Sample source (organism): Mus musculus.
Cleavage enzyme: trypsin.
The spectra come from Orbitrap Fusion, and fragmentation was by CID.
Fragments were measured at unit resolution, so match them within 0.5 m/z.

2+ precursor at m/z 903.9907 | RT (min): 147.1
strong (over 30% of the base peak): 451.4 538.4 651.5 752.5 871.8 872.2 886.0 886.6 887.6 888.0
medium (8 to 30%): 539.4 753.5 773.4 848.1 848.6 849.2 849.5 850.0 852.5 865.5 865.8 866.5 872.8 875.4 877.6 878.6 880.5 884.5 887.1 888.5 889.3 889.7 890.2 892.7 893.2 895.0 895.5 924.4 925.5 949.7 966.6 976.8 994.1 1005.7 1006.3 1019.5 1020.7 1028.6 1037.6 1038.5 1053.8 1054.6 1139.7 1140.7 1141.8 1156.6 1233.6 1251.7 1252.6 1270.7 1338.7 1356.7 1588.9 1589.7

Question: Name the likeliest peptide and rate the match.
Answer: DSTYSLSSTLTLSK[+304.2054]
Certainty: very strong

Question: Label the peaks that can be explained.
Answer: 538.4 is y2, 752.5 is y4, 451.4 is y1, 651.5 is y3, 895.0 is precursor-H2O 2+, 1251.7 is b12-H2O, 1140.7 is y8, 1037.6 is b10-H2O, 1252.6 is b12-H2O 13C, 539.4 is y2 13C, 966.6 is y6, 1053.8 is y7, 848.6 is y5-NH3, 924.4 is b9-H2O, 753.5 is y4 13C, 1356.7 is b13, 1038.5 is b10-H2O 13C, 865.5 is y5, 1054.6 is y7 13C, 1338.7 is b13-H2O, 1141.8 is y8 13C, 925.5 is b9-H2O 13C, 1156.6 is b11

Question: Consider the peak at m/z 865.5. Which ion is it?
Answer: m/z 865.5 is y5: the last 5 residues (LTLSK), charge 1+.

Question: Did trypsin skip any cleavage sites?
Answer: None.

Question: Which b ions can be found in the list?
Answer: b11 and b13.